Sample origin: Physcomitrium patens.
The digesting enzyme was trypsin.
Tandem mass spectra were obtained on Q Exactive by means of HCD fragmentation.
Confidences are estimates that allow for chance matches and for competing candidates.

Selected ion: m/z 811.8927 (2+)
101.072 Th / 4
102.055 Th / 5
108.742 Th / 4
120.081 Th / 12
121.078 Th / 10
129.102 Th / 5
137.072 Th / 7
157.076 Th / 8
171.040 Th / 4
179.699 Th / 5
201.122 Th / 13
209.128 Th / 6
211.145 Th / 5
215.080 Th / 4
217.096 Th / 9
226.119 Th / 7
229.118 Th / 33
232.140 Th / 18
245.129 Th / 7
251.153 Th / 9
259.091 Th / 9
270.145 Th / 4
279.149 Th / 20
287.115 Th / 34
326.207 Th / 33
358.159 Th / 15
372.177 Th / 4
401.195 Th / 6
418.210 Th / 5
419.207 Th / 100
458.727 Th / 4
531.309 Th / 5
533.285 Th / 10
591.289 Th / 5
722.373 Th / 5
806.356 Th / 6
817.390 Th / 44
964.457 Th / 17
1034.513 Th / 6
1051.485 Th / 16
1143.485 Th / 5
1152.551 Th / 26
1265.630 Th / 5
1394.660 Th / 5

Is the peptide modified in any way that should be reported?
No modifications to list.

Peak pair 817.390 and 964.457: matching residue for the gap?
A difference of 147.067 is observed; it matches phenylalanine (F), residue mass 147.068.

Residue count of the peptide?
14 residues in total.

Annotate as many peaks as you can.
232.140 y2 +GR, 591.289 y5 +MLD, 817.390 y7 +PE, 964.457 y8 +F, 1051.485 y9 +S, 1152.551 y10 +T, 1265.630 y11 +L, 1394.660 y12 +E, 229.118 b2 +VE, 358.159 b3 +E, 201.122 a2, 372.177 int. EEL, 102.055 imm E, 120.081 imm F

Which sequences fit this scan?
VEELTSFPEMLDGR, probability 0.99

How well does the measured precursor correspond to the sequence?
Theory gives m/z 811.8902; the error is then +3.1 ppm.

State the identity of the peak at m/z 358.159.
m/z 358.159 is labelled b3, which refers to the first 3 residues (VEE), charge 1+.

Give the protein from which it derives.
MGS-like domain-containing protein (LOC112281346, A0A2K1KLR8), residues 146 to 159; the same sequence is also encoded elsewhere (other genes: 1).